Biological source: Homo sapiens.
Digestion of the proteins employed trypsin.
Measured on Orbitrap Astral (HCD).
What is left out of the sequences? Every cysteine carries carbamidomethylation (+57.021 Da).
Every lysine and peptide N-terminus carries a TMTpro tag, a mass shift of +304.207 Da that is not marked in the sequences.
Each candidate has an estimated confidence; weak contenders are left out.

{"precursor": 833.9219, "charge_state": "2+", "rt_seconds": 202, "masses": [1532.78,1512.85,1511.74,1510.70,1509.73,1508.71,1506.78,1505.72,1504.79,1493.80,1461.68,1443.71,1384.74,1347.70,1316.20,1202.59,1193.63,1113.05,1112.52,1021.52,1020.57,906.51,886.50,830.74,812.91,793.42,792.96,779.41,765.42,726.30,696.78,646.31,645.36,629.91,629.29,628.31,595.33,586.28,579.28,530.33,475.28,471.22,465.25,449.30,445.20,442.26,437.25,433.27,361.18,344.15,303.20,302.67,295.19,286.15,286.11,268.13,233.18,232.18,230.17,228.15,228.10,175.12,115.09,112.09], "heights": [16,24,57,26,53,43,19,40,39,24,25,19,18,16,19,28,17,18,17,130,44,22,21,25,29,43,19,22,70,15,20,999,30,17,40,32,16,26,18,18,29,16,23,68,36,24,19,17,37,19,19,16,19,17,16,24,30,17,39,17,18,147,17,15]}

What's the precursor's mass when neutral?
Mass (neutral) 1665.829 Da, computed as (m/z − 1.00728) × 2.

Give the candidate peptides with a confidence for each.
CTGGIIDPSTGER (prob. 99%)

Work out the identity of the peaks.
ion	m/z
y1	175.12
y3	361.18
y6	646.31
y12	1202.59
b1	465.25
b5	793.42
b6	906.51
b7	1021.52
y2-H2O	286.15
y3-NH3	344.15
y4-NH3	445.20
y6-H2O	628.31
y6-NH3	629.29
a1	437.25
a3	595.33
a5	765.42
immonium R-NH3	112.09

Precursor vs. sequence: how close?
The calculated m/z comes out at 833.9231, for an error of -1.5 ppm.